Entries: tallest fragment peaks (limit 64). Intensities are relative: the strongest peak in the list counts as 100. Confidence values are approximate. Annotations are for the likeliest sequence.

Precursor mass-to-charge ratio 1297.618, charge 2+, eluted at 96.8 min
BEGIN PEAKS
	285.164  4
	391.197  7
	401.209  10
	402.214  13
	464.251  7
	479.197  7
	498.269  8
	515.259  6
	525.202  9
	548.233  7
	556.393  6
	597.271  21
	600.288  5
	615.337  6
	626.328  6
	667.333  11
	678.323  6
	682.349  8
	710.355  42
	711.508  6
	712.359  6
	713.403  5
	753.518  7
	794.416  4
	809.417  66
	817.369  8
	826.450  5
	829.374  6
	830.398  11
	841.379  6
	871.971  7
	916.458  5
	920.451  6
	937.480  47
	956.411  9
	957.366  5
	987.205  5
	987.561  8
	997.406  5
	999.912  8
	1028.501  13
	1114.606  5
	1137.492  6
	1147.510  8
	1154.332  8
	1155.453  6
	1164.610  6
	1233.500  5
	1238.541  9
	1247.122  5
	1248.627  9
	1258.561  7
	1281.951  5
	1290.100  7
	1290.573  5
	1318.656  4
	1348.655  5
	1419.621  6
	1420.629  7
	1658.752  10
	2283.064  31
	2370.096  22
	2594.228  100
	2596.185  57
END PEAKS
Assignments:
- y3+, 401.21
- y4+, 515.26
- y5+, 678.32
- y6+, 841.38
- y7+, 956.41
- y14++, 829.37
- y20+, 2283.06
- y21+, 2370.10
- b6+, 597.27
- b7+, 710.36
- b8+, 809.42
- b9+, 937.48
- b4-H2O+, 391.20
- b9-NH3+, 920.45
- p+, 2594.23
- int PMGLV, 498.27
- int PMGLVQ, 626.33
Match: (pyro)-QISPMGLVQPAAAEVYDYYNPER
Posterior probability: 0.99
Molecular formula: C117H172N28O37S | Intensity explained: 52% | Bond coverage: 11 of 22 | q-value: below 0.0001 | Order not fixed by the main ion series: Q1-I2, P4-G6, P10-Y16, P21-R23

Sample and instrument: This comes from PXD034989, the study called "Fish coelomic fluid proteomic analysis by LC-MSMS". Proteolysis was carried out with trypsin. Instrument: timsTOF Pro.